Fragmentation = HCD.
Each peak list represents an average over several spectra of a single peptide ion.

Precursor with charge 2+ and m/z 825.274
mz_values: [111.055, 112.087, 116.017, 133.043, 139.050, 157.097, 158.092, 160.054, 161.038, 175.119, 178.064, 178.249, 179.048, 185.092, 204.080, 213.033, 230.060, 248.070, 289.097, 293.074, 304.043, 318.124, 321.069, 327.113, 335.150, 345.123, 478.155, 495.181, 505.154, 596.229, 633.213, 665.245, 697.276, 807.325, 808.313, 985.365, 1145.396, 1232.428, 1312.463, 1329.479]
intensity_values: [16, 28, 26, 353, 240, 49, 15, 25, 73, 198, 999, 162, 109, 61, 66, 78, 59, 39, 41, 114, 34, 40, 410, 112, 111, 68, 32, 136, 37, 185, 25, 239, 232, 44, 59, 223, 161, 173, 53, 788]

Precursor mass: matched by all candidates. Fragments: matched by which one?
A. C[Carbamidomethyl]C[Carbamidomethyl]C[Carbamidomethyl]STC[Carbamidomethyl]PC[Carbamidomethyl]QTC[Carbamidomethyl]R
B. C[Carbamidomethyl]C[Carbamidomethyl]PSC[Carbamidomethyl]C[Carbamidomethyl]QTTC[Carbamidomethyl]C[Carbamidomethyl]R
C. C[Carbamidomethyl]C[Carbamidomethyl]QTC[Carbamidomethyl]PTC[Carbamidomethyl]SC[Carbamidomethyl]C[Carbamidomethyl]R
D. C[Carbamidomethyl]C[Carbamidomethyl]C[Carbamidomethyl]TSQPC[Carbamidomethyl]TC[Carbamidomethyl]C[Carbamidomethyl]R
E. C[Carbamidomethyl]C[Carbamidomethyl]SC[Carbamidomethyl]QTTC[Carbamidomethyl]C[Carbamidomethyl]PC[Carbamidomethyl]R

B fits best.

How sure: 99%
What each peak is:
175.119 y1+
335.150 y2+
495.181 y3+
596.229 y4+
697.276 y5+
985.365 y7+
1145.396 y8+
1232.428 y9+
1329.479 y10+
665.245 y10++
321.069 b2+
505.154 b4+
158.092 y1-NH3+
318.124 y2-NH3+
478.155 y3-NH3+
807.325 y6-H2O+
808.313 y6-NH3+
1312.463 y10-NH3+
133.043 a1+
293.074 a2+
157.097 internal PS-CO
185.092 internal PS
230.060 internal SC[Carbamidomethyl]-H2O
248.070 internal SC[Carbamidomethyl]
289.097 internal C[Carbamidomethyl]Q
327.113 internal C[Carbamidomethyl]PS-H2O
345.123 internal C[Carbamidomethyl]PS
633.213 internal PSC[Carbamidomethyl]C[Carbamidomethyl]Q
112.087 immonium R-NH3